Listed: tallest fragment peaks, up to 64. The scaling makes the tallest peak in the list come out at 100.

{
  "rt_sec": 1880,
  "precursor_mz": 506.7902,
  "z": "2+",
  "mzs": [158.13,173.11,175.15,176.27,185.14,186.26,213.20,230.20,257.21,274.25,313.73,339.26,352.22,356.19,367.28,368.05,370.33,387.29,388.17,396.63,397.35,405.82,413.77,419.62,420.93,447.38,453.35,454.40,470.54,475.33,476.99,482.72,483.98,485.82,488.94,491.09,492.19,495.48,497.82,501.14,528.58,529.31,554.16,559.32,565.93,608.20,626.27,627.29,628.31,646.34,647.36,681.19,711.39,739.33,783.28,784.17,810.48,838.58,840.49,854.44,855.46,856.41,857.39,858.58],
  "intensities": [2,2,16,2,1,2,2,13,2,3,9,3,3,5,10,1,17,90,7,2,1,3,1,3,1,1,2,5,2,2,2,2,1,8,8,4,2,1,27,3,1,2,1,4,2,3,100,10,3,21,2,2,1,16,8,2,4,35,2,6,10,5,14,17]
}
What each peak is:
y1 175.15
y2 274.25
y3 387.29
y5 559.32
y6 646.34
b1 367.28
b2 454.40
b4 626.27
b4^2+ 313.73
b5 739.33
b6 838.58
y2-17 257.21
a1 339.26
a6 810.48
b5^2+ or y3-17 370.33
precursor-18^2+ 497.82
y3 iso1 388.17
b4 iso1 627.29
y6 iso1 647.36
Candidates, best first:
  [+229.1629]-HSGDLVR (confidence 0.95)
Elemental formula: C40[13C]4H74N13[15N]O13
Calculated mass: 1011.5664 Da
Mass error: -0.6 ppm
Cleavages seen: 5 of 6
Source protein: RNA helicase (PAPYR_6959, A0ABQ8UH38)
Species: Paratrimastix pyriformis
Measured neutral mass: 1011.566 Da
Order not fixed by the main ion series: G3-D4

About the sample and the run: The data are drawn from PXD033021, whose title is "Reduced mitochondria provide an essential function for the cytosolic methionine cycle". Sample source (organism): Paratrimastix pyriformis. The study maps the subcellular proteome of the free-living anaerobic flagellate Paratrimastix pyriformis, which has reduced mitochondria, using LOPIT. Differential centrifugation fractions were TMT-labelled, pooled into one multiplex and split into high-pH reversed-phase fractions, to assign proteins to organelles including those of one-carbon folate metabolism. Recorded for this sample: material: cells; tmt channels: differential centrifugation subcellular fractions (LOPIT). Proteins were digested with trypsin. The instrument was Orbitrap Fusion, and the fragmentation method was CID. Fragment masses are of low resolution, good to about 0.5 m/z.